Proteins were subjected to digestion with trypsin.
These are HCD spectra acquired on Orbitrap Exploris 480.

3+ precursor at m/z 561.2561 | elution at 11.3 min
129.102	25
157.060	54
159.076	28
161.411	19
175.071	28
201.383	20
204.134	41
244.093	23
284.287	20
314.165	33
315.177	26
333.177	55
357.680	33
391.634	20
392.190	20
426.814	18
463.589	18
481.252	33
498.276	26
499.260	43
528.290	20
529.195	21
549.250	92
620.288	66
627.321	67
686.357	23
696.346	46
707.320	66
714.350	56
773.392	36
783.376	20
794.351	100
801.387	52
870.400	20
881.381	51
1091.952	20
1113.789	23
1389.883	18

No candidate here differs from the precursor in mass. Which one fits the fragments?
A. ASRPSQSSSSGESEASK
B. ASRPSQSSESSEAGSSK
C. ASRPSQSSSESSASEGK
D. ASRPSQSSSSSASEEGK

The answer is D. Count of matched b and y ions: 11 for A, 9 for B, 12 for C and 15 for D.

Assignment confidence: secure
Ion assignments:
ion	m/z
y8	794.351
y5	549.250
b6	627.321
y6	620.288
y7	707.320
b7	714.350
y3	333.177
internal-SS-H2O	157.060
b8	801.387
y9	881.381
b7-H2O	696.346
b5	499.260
y2	204.134
a8	773.392
b6++	314.165
b7++	357.680
b5-H2O	481.252
internal-SS	175.071
b2	159.076
b3	315.177
y1-H2O	129.102
a7	686.357
b8-H2O	783.376
b9-H2O	870.400
b8-H2O++	392.190